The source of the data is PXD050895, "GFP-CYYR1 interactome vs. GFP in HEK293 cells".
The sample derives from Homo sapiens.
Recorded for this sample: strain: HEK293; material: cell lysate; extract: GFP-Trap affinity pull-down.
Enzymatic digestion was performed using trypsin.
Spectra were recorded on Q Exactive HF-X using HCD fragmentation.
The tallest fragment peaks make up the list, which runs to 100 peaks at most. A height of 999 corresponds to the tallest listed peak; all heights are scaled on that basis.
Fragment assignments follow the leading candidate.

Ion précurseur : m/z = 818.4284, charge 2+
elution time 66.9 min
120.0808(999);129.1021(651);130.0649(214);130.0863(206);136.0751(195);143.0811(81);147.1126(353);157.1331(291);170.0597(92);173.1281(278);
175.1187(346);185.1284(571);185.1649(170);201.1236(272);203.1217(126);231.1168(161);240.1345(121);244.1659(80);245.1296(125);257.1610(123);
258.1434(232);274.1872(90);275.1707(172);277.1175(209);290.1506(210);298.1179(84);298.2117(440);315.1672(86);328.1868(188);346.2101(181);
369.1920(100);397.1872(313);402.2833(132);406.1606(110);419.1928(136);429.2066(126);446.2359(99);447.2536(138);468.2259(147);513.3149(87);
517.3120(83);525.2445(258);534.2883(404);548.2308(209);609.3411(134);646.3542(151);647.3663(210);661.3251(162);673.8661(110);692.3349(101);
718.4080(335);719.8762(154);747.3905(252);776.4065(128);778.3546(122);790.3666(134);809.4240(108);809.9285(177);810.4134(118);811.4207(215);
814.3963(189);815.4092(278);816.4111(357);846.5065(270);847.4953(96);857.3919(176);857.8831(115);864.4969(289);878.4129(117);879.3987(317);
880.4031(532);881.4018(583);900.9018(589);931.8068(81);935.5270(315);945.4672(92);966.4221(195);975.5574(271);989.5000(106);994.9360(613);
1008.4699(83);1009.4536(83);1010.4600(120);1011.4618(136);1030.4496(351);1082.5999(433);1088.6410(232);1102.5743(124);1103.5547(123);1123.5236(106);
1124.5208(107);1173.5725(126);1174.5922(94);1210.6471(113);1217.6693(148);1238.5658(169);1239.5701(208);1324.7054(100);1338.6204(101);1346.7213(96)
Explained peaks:
mz,ion
147.11,y1
275.17,y2
346.21,y3
447.25,y4
534.29,y5
647.37,y6
718.41,y7
846.51,y8
975.56,y9
1088.64,y10
1217.67,y11
609.34,y11++
1346.72,y12
673.87,y12++
747.39,y13++
143.08,b2
290.15,b3
419.19,b4
548.23,b5
661.33,b6
790.37,b7
989.50,b9
1102.57,b10
129.10,y1-H2O
130.09,y1-NH3
257.16,y2-H2O
258.14,y2-NH3
809.42,precursor-H2O++
809.93,precursor-NH3++
406.16,int. FEE
120.08,imm F
Ranking:
- AAFEELEKALSTAQK (prob. 0.90)
Modifications: none | Elemental formula: C72H118N18O25 | Calculated monoisotopic mass: 1634.8516 Da | Precursor mass error: -5.7 ppm | Cleavages seen: 13 of 14 | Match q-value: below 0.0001 | Precursor neutral mass: 1634.842 Da